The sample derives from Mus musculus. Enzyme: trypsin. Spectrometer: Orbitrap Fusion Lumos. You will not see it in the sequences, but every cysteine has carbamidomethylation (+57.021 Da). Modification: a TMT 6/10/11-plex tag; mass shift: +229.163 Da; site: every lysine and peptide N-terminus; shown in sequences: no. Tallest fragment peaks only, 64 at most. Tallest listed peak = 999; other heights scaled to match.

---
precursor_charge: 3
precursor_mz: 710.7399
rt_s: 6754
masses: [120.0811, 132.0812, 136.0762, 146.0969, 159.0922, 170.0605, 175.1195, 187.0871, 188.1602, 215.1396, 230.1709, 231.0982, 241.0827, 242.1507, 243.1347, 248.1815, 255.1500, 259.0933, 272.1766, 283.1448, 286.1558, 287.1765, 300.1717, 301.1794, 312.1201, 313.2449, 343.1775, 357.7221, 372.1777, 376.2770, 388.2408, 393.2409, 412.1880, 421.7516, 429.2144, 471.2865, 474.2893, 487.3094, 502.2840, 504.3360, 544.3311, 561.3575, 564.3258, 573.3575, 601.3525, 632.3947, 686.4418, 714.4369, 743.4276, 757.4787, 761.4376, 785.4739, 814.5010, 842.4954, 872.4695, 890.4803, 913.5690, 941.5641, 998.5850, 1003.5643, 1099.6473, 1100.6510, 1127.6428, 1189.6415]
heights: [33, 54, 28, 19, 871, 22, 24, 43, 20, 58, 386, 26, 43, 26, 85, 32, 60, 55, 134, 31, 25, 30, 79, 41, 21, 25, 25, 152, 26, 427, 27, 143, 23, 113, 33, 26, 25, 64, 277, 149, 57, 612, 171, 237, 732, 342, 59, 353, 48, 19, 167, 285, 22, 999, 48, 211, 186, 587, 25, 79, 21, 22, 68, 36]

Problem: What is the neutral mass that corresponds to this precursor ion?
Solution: Neutral mass = 3 × (m/z − 1.00728) = 2129.198 Da.

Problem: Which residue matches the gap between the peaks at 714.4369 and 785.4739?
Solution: A gap of 71.0370 fits alanine (A), residue mass 71.0371.

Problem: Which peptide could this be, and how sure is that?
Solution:
1) GTNVIAGVWLEEAGQK (99%)

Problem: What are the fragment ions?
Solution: y1 (376.28), y2 (504.34), y3 (561.36), y4 (632.39), y5 (761.44), y6 (890.48), y7 (1003.56), y8 (1189.64), b2 (388.24), b3 (502.28), b4 (601.35), b5 (714.44), b6 (785.47), b7 (842.50), b8 (941.56), b9 (1127.64), y2-NH3 (487.31), y3-NH3 (544.33), y5-H2O (743.43), y6-H2O (872.47), a3 (474.29), a4 (573.36), a5 (686.44), a6 (757.48), a7 (814.50), a8 (913.57), a9 (1099.65), LE-CO internal (215.14), EE-CO internal (231.10), EE-H2O internal (241.08), IAG internal (242.15), LE internal (243.13), EE internal (259.09), WL-CO internal (272.18), VW internal (286.16), WL internal (300.17), GVW internal (343.18), LEE internal (372.18), WLE internal (429.21), immonium W (159.09), tag ion (230.17), a9 M+1 (1100.65)